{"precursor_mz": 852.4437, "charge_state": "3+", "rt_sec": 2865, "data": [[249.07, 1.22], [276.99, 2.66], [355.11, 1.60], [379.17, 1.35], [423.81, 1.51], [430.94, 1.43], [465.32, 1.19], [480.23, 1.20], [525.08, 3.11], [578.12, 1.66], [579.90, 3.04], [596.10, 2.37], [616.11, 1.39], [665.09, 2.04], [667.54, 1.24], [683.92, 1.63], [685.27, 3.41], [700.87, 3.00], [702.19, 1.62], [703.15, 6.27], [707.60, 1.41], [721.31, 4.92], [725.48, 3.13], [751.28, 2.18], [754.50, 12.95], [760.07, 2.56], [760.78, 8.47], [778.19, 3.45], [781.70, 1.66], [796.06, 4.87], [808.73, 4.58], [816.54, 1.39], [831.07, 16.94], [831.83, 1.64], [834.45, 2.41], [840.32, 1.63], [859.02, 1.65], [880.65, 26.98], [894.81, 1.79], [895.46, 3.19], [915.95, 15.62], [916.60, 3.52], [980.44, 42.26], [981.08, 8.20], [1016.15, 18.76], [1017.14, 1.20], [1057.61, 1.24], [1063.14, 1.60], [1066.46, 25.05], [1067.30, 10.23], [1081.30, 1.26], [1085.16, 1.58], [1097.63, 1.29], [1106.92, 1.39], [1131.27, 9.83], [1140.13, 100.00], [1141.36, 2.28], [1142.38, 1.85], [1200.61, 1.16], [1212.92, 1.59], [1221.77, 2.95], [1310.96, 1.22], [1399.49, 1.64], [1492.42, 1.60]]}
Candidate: IYFTAEAVC[Carbamidomethyl]TAVANGEETLLVRK
Certainty: 99%
Molecular formula: C113H183N29O36S | Calculated mass: 2554.3101 Da | Neutral mass: 2554.309 Da
Marked peaks: b2 (276.99); b4 (525.08); y10^2 (579.90); b5 (596.10); y12^2 (665.09); y13^2 (700.87); b6 (725.48); y14^2 (751.28); y21-18^3 (754.50); y21^3 (760.78); b7-18 (778.19); b7 (796.06); y15^2 (831.07); y16^2 (880.65); b8 (895.46); y17^2 (915.95); y18^2 (980.44); y19^2 (1016.15); y20^2 (1066.46); y21-18^2 (1131.27); y21^2 (1140.13); y22^2 (1221.77)

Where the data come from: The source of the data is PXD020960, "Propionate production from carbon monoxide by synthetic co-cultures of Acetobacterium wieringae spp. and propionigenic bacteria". The study covers Acetobacterium wieringae and Anaerotignum neopropionicum DSM 3847. Experimental condition: strain: Acetobacterium wieringae strain JM + Anaerotignum neopropionicum DSM 3847; material: cell pellet; treatment: carbon monoxide with 20 mM acetate; medium: basal medium with 1 mM formate, 0.1 g/L yeast extract, 20 mM acetate, CO/N2/CO2 (50:30:20) headspace; time: day 4; extract: SDS lysate, in-gel trypsin digest; fraction: gel slice 1. Cleavage enzyme: trypsin. The instrument was LTQ Orbitrap, and the fragmentation method was CID. Expect fragment mass errors of up to 0.5 m/z.